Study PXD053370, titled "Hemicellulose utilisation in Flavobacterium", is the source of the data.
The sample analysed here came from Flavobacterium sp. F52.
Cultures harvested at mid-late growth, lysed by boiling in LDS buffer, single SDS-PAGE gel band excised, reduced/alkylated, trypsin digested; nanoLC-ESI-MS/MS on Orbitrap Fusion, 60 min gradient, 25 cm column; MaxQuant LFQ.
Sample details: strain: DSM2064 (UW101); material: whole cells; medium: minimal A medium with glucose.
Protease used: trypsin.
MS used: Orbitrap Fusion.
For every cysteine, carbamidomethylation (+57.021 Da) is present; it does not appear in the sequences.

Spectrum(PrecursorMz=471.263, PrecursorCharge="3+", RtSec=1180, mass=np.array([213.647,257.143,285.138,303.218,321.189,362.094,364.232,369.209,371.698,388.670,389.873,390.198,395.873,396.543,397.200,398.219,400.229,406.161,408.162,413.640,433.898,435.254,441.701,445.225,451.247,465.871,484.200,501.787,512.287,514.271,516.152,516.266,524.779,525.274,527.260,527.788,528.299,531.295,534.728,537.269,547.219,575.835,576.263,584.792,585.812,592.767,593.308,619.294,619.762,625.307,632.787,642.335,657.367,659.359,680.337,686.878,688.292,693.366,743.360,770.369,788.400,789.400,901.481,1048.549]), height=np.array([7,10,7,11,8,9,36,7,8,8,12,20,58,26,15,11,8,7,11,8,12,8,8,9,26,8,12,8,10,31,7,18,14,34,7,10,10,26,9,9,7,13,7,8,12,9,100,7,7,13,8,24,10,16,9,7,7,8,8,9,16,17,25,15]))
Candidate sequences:
1. LIHFLEQNNKR: 99%
Matched intensity: 51%
Assignments:
303.218 y2
531.295 y4
659.359 y5
788.400 y6
901.481 y7
451.247 y7^2
1048.549 y8
524.779 y8^2
593.308 y9^2
395.873 y9^3
364.232 b3
400.229 y3-NH3
514.271 y4-NH3
642.335 y5-NH3
516.266 y8-NH3^2
584.792 y9-NH3^2
390.198 internal FLE
398.219 internal IHF
527.260 internal HFLE